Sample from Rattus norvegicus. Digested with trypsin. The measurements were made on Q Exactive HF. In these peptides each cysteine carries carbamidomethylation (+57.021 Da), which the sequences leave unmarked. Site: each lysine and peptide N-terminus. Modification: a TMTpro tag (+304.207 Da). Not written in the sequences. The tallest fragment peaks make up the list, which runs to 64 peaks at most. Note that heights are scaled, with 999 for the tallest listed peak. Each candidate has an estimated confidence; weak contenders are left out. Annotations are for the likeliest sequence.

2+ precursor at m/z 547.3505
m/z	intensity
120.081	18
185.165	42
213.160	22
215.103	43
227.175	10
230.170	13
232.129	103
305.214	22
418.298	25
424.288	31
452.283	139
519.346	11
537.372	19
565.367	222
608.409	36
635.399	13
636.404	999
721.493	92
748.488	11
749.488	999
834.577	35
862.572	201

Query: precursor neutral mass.
Multiplying (m/z − 1.00728) by 2 gives a neutral mass of 1092.686 Da.

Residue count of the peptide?
Residues: 7.

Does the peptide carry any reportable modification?
None.

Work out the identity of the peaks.
immonium F 120.081
internal LV-28 185.165
internal LV 213.160
y2-17 215.103
internal LL 227.175
y2 232.129
intact tag 305.214
a1 424.288
b1 452.283
a2 537.372
b2 565.367
a3 608.409
b3 636.404
a4 721.493
b4 749.488
a5 834.577
b5 862.572

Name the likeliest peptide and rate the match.
* FLALLVN (confidence 0.98)

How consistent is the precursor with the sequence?
Referenced to the computed m/z of 547.3507, the error is -0.3 ppm.